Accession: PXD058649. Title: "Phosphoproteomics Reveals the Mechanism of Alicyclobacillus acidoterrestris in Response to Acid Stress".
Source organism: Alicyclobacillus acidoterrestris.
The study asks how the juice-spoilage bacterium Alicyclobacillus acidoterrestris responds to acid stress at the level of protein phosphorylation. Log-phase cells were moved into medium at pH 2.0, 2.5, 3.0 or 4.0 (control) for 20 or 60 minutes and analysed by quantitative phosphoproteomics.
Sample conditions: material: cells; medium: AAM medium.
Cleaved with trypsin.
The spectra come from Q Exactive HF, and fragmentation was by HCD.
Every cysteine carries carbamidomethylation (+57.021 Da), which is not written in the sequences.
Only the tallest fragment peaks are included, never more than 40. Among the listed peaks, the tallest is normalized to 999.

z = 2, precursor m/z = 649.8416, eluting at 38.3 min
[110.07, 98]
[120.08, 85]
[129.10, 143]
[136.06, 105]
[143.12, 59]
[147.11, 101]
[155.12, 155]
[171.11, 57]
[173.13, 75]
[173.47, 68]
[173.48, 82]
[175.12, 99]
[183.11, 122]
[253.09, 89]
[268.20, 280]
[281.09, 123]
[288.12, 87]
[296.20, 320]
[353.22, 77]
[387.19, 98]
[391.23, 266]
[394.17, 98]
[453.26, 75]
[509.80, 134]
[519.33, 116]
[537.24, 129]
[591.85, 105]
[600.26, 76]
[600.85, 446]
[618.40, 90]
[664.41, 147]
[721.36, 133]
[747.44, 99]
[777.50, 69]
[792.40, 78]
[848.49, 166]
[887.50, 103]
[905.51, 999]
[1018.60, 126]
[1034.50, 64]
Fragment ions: 147.11 -> y1 +K; 391.23 -> y3 +PF; 519.33 -> y4 +K; 618.40 -> y5 +V; 747.44 -> y6 +E; 848.49 -> y7 +T; 905.51 -> y8 +G; 453.26 -> y8^2+; 1018.60 -> y9 +I; 509.80 -> y9^2+; 281.09 -> b2 +S(ph)L; 394.17 -> b3 +I; 129.10 -> y1-H2O; 887.50 -> y8-H2O; 183.11 -> b2-H3PO4; 296.20 -> b3-H3PO4; 353.22 -> b4-H3PO4; 253.09 -> a2; 600.85 -> precursor-H3PO4^2+; 143.12 -> internal IG-CO; 171.11 -> internal IG; 288.12 -> internal GTE; 387.19 -> internal GTEV; 120.08 -> imm(F)
Best candidate: S(ph)LIGTEVKPFK (firm)
Elemental formula: C57H96N13O19P
Calculated monoisotopic mass: 1297.6683 Da
Mass error: +0.3 ppm
Matched intensity: 70%
Bonds covered: 8 of 10
Organism: Alicyclobacillus acidoterrestris